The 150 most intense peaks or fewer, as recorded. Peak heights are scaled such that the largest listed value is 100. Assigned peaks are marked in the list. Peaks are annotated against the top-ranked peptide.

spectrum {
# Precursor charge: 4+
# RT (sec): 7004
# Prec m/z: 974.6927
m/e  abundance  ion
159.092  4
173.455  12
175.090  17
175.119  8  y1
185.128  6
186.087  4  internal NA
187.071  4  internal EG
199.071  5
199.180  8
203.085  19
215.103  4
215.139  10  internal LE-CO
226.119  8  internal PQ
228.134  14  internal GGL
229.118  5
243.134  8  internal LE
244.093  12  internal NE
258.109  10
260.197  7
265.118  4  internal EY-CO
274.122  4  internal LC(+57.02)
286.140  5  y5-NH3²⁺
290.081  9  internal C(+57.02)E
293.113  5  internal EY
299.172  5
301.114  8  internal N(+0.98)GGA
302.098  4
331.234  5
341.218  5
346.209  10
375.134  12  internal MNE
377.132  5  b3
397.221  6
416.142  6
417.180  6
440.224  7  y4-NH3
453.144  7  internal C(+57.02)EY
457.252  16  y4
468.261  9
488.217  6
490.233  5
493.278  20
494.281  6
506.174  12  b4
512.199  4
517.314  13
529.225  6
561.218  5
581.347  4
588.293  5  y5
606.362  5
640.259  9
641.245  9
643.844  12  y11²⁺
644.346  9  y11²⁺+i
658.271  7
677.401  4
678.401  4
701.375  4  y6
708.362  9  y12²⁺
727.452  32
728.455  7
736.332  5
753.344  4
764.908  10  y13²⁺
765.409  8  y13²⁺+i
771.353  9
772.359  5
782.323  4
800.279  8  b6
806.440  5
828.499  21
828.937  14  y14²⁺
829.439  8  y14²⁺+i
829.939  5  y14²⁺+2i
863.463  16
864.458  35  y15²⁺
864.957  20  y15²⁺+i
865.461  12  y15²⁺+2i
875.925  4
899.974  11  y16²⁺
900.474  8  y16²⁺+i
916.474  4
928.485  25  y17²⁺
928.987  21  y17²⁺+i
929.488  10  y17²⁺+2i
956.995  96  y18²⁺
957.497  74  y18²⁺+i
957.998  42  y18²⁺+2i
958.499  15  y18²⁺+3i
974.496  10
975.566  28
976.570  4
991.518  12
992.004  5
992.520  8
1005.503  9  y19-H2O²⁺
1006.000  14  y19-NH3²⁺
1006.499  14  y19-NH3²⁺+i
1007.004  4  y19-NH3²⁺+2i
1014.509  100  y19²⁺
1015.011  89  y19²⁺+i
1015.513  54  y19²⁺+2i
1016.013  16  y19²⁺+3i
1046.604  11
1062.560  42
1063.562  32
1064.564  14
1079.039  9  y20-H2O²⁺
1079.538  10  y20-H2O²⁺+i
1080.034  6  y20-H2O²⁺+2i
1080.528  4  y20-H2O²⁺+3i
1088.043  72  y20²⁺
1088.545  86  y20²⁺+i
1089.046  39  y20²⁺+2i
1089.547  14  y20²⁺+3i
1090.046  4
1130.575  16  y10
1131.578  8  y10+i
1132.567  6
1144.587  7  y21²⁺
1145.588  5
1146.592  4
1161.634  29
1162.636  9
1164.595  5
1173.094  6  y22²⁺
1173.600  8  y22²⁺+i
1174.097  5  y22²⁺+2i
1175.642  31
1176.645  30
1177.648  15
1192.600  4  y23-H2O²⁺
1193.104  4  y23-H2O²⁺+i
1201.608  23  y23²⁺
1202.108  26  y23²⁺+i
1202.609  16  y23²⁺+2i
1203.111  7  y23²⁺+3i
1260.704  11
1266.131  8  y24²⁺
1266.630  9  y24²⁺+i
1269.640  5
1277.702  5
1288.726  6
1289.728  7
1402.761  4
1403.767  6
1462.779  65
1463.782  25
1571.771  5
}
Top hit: MMNEMYLC(+57.02)EYEGGLFN(+0.98)GGAAQLERPNAFLMPQGR, probability 0.99
Molecular formula: C168H255N45O52S5
Calculated mass: 3894.7296 Da
Mass error: +3.1 ppm
Matched intensity: 62%
Cleavages seen: 22 of 33
Protein: Beta-eliminating lyase (tnaA, D5RF17)
Position in protein: 116-149
Protein's organism: Fusobacterium nucleatum
Precursor neutral mass: 3894.742 Da
Residues whose order the peaks leave open: M1-N3, M5-Y6, L7-Y10, P25-F28, P31-G33

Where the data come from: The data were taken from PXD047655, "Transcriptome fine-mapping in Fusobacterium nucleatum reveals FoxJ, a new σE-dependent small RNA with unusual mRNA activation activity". The specimen is from Fusobacterium nucleatum subsp. nucleatum ATCC 23726. Conditions of this sample: strain: ATCC 23726; material: cells; genome: NZ_CP028109.1. Peptides were generated by digestion with trypsin. Spectra from Orbitrap Fusion, fragmentation method HCD.